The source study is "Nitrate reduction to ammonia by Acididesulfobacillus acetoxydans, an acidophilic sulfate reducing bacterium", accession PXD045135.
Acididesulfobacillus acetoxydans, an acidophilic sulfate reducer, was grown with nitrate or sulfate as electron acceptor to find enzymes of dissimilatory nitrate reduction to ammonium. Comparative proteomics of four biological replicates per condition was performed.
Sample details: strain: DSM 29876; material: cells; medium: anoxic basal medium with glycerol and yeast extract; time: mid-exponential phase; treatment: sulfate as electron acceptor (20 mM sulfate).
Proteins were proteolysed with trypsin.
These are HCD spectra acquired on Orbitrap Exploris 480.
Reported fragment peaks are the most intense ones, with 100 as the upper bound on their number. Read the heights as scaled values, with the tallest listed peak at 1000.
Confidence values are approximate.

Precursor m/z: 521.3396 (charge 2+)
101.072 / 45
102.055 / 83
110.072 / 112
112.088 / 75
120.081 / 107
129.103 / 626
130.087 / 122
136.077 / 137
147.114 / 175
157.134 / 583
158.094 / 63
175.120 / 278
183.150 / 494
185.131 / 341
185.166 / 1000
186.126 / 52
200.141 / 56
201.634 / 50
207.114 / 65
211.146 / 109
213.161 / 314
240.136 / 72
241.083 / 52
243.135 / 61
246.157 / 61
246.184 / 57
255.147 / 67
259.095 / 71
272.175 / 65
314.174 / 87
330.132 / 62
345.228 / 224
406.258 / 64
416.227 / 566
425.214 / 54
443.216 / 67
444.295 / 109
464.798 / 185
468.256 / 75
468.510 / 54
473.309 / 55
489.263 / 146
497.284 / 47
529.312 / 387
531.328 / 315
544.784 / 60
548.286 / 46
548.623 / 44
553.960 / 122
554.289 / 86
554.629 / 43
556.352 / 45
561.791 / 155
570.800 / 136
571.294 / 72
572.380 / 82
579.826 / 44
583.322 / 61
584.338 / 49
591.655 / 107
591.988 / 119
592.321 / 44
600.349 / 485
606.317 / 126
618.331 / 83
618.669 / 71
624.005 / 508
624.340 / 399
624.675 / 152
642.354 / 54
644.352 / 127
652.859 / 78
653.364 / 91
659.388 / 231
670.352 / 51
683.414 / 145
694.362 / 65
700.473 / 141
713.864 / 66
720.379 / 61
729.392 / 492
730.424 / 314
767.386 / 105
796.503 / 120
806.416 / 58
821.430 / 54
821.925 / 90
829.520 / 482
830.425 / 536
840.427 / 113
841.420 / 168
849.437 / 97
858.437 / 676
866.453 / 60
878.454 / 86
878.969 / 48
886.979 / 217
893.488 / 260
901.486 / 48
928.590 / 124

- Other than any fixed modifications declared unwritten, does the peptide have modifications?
  None.

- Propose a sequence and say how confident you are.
  IVEKVNIVK
P(correct): 99%

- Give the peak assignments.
  147.114: y1 +K | 246.184: y2 +V | 473.309: y4 +NI | 572.380: y5 +V | 700.473: y6 +K | 829.520: y7 +E | 928.590: y8 +V | 464.798: y8^2 | 213.161: b2 +IV | 683.414: b6 | 796.503: b7 +I | 129.103: y1-H2O | 130.087: y1-NH3 | 406.258: y7-H2O^2 | 185.166: a2 | 102.055: imm. E

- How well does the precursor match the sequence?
  The calculated value is m/z 521.3370, and the resulting error is +5.1 ppm.

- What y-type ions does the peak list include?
  y1, y2, y4, y5, y6, y7 and y8.